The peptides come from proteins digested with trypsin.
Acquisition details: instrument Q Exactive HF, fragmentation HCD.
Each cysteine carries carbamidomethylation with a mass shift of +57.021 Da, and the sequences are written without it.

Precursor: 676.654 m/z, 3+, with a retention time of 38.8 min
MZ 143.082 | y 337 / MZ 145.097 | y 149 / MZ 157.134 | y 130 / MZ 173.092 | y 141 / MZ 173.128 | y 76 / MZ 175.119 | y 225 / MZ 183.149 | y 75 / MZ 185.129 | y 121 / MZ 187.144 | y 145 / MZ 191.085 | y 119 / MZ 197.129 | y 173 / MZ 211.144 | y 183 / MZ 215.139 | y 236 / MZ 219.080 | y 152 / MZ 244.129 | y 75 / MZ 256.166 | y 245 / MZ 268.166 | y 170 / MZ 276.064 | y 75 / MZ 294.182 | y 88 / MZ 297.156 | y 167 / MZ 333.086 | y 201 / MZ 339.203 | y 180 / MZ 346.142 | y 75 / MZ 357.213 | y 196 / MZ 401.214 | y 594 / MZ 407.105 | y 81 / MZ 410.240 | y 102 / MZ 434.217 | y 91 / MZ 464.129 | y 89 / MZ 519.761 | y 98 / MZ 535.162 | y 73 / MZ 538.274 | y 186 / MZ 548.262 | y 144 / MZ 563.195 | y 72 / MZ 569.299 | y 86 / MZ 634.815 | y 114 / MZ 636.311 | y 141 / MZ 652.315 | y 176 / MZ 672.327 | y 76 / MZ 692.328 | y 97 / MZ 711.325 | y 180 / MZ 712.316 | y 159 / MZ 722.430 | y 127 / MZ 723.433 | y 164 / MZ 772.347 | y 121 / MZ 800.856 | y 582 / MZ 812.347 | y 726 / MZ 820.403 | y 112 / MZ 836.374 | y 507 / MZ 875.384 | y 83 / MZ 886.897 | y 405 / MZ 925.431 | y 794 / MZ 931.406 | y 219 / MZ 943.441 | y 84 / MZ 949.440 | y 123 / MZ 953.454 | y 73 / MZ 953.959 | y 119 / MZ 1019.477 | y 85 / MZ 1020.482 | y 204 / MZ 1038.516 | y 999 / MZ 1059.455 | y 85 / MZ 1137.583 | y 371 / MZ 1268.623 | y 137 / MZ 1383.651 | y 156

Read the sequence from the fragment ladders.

Neutral mass 2026.940 Da (precursor m/z 676.654, 3+).

y ladder as read from the C-terminus, with water plus a proton (19.018) as the base:
y1 175.119: +156.101 = R
y3 401.214: +226.095 = perhaps E + P (order unknown)
y4 538.274: +137.060 = H
y5 652.315: +114.041 = N
y6 812.347: +160.032 = C(+57.02)
y7 925.431: +113.084 = L/I
y8 1038.516: +113.085 = L/I
y9 1137.583: +99.067 = V
y10 1268.623: +131.040 = M
y11 1383.651: +115.028 = D
Beyond the last y ion, up to the whole peptide (MH+): 644.30 = an unassigned stretch

The b series goes from the N-terminus, and its starting value is a proton (1.007):
b2 143.082: +142.075 = possibly A + A
b3 256.166: +113.084 = L/I
b4 357.213: +101.047 = T

Given the precursor mass, the b ion at 357.213 and the y ion at 1383.651 break bonds that are 288.09 apart: perhaps C(+57.02) + Q (order unknown)

Putting the steps together: [142.075]LT[288.09]DMVLLCNH[226.095]R. This is not a full sequence. L = Leu or Ile.

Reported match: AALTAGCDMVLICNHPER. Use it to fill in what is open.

The gap of 142.075 is AA, calculated 142.074.
The gap of 288.09 is AGC[Carbamidomethyl], calculated 288.089.
The gap of 226.095 is PE, calculated 226.095.
Peptide mass: 2026.939 Da (calculated).

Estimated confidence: very strong
Peak labels:
mz,ion
1038.516,y8
925.431,y7
812.347,y6
401.214,y3
800.856,y13^2+
836.374,y14^2+
886.897,y15^2+
1137.583,y9
143.082,b2
256.166,b3
215.139,internal LT
175.119,y1
333.086,internal GCD
357.213,b4
538.274,y4
339.203,b4-H2O
652.315,y5
197.129,internal LT-H2O
1383.651,y11
145.097,internal TA-CO
187.144,internal LT-CO
173.092,internal TA
1268.623,y10
772.347,y12^2+
634.815,y10^2+
410.240,b5-H2O
519.761,y8^2+
692.328,y11^2+
464.129,internal GCDM
569.299,y9^2+
943.441,y16^2+
407.105,internal CDM
346.142,internal DMV
276.064,internal CD
Probably mixed in: LAGVDHM[Oxidation]HTGTAVGKLEGDPLTVQGYYNVCR (5+), giving b2 185.129, y3 434.217, y4 548.262, y5 711.325, y7 931.406